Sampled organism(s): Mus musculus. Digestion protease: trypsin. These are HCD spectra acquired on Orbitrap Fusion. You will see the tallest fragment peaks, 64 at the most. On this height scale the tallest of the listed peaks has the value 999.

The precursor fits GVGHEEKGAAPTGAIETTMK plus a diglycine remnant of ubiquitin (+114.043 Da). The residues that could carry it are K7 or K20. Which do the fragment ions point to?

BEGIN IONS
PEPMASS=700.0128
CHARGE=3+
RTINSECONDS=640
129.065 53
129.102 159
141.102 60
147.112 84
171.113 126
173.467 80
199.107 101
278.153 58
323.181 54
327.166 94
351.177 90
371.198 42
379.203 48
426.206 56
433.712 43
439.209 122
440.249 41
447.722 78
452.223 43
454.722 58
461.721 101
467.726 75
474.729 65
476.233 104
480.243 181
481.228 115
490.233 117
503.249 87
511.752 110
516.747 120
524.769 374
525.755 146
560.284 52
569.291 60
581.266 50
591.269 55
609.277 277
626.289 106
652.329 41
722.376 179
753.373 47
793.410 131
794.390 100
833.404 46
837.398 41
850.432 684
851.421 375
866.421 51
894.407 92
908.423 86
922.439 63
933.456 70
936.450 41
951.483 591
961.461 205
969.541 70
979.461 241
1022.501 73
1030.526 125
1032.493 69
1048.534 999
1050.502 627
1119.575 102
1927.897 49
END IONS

The modified site is K7, giving GVGHEEK[GG]GAAPTGAIETTMK. For y8 at 850.432, y10 at 1048.534 and b10 at 1050.502, K7 gives a match and placement on K20 gives none.

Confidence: high, 99%
Ion assignments: {"internal-GA": 129.065, "a2": 129.102, "y1": 147.112, "internal-PT-28": 171.113, "internal-PT": 199.107, "y2": 278.153, "a4": 323.181, "internal-APTG": 327.166, "b4": 351.177, "y3": 379.203, "b7^2": 426.206, "internal-PTGAI": 440.249, "b8^2": 454.722, "y9-17^2": 467.726, "y4": 480.243, "b9-18^2": 481.228, "b9^2": 490.233, "b10-18^2": 516.747, "y10^2": 524.769, "b10^2": 525.755, "y11^2": 560.284, "internal-PTGAIE": 569.291, "y5-18": 591.269, "y6": 722.376, "y7": 793.410, "b7-18": 833.404, "y8": 850.432, "b17-18^2": 851.421, "b8": 908.423, "y9-18": 933.456, "y9": 951.483, "b9-18": 961.461, "b9": 979.461, "a10": 1022.501, "y10-18": 1030.526, "b10-18": 1032.493, "y10": 1048.534, "b10": 1050.502, "y11": 1119.575}